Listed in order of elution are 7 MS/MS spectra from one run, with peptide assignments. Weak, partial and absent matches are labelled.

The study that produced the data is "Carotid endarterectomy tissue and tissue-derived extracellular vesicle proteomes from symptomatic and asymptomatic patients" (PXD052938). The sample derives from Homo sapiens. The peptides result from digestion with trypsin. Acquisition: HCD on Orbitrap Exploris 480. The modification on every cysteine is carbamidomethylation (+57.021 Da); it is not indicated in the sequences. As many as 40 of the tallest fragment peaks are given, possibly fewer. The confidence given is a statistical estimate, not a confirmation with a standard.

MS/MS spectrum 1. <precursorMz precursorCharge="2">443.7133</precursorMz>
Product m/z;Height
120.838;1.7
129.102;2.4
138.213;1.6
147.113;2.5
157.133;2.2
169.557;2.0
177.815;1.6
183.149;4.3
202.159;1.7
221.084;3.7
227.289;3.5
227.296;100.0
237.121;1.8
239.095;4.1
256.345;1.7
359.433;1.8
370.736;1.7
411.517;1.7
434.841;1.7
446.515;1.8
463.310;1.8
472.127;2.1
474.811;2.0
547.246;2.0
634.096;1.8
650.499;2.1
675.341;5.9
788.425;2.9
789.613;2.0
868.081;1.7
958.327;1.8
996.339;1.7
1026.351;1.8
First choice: no confident match

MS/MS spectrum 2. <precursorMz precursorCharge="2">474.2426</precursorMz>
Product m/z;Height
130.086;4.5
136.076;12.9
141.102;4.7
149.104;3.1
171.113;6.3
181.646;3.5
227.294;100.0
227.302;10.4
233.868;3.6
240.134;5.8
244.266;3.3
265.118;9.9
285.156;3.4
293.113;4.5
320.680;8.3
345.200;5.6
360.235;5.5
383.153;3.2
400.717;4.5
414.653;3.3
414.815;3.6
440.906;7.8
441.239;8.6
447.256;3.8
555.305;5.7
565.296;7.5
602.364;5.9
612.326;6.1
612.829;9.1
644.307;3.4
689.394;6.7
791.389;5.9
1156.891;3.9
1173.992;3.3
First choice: [+42.0106]-SESELGRK
Probability: 65%
Peak labels:
- y6, 689.394
- y5, 602.364
- y6++, 345.200
- y3, 360.235
- y1-NH3, 130.086
- y7-H2O++, 400.717

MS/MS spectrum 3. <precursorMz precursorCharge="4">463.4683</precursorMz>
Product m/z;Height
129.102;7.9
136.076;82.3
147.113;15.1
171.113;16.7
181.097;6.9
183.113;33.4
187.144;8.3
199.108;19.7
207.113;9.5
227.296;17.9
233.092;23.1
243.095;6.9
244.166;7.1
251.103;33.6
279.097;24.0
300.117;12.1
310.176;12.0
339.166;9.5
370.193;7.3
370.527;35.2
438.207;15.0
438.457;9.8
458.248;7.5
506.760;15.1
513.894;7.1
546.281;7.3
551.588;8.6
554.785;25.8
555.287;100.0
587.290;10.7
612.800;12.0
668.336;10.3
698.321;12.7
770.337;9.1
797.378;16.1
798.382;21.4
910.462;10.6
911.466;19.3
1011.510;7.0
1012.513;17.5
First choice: unknown

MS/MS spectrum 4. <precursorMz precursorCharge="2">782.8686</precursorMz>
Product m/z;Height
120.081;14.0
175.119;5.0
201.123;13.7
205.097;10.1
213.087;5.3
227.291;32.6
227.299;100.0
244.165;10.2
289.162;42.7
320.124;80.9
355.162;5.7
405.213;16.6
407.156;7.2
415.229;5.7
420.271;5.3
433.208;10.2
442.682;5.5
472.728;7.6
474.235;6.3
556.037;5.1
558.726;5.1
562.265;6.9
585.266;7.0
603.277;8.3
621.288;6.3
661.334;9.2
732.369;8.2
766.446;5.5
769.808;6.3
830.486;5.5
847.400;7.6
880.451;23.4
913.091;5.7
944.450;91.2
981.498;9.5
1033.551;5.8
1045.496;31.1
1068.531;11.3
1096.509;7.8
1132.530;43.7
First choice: no confident match

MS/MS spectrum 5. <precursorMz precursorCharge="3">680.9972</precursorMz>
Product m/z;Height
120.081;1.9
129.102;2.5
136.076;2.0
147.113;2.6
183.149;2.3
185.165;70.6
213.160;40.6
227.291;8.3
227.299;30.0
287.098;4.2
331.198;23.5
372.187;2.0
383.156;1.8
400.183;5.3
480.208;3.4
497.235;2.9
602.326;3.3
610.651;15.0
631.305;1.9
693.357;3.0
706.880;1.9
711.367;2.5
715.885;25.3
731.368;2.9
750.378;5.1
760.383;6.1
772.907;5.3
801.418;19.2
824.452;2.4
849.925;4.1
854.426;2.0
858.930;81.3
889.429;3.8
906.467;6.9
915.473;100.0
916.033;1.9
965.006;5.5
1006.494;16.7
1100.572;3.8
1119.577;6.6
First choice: TGTYIGIDAM[+15.9949]LEGLEAENK
Probability: 60%
Peak labels:
- y7, 760.383
- y8, 889.429
- y1, 147.113
- y1-H2O, 129.102
- y3-H2O, 372.187
- Imm-Y, 136.076

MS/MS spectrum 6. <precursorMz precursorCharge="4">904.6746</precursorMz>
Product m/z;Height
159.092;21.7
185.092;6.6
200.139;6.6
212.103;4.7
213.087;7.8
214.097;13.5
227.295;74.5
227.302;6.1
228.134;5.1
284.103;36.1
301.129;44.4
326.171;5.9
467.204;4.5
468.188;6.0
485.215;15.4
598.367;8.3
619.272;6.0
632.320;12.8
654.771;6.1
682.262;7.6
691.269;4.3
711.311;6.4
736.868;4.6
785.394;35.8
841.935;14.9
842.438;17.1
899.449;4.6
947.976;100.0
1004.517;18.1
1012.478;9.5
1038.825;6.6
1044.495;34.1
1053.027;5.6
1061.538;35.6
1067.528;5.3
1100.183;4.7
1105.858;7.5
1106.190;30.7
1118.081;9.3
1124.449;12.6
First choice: unknown

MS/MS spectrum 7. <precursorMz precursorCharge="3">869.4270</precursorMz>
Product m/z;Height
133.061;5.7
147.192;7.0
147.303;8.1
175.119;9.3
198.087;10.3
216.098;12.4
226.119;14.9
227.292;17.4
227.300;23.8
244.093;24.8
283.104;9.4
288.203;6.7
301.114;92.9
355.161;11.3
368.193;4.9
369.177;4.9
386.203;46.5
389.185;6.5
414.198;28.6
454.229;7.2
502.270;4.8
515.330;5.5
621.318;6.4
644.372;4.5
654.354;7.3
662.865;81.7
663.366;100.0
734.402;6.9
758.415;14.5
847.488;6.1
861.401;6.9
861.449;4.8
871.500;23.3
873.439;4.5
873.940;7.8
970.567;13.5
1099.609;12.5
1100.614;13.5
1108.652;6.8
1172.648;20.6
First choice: no reliable match